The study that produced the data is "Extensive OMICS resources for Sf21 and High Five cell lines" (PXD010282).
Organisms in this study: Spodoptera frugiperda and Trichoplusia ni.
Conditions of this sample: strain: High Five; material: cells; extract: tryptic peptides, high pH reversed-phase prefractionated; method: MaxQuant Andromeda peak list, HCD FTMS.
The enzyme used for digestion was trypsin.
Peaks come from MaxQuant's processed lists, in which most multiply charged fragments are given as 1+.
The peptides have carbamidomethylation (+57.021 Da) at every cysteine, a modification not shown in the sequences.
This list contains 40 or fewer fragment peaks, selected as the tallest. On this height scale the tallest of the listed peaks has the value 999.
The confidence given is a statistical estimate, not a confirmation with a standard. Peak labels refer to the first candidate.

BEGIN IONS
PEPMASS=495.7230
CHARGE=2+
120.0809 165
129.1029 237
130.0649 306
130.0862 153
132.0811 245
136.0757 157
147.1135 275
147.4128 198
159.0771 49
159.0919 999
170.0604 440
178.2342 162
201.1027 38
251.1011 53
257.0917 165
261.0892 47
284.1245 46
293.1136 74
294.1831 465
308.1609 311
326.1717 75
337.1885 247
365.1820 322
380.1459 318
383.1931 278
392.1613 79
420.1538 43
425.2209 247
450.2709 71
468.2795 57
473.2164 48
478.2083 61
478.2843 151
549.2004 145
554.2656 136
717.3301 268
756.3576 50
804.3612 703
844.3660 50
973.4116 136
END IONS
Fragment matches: 147.1135 (y1 +K); 294.1831 (y2 +F); 425.2209 (y3 +M); 554.2656 (y4 +E); 717.3301 (y5 +Y); 804.3612 (y6 +S); 129.1029 (y1-H2O); 130.0862 (y1-NH3); 251.1011 (int SY); 261.0892 (int EM); 293.1136 (int YE); 380.1459 (int SYE); 120.0809 (immonium F); 136.0757 (immonium Y); 159.0919 (immonium W)
Sequences that fit:
- WSYEMFK (confidence 99%)
Chemical formula: C48H63N9O12S | Monoisotopic mass: 989.4317 Da | Precursor error: -0.2 ppm | Bond coverage: 6 of 6 | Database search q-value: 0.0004 | Observed mass: 989.431 Da | Stretches of unproven order: none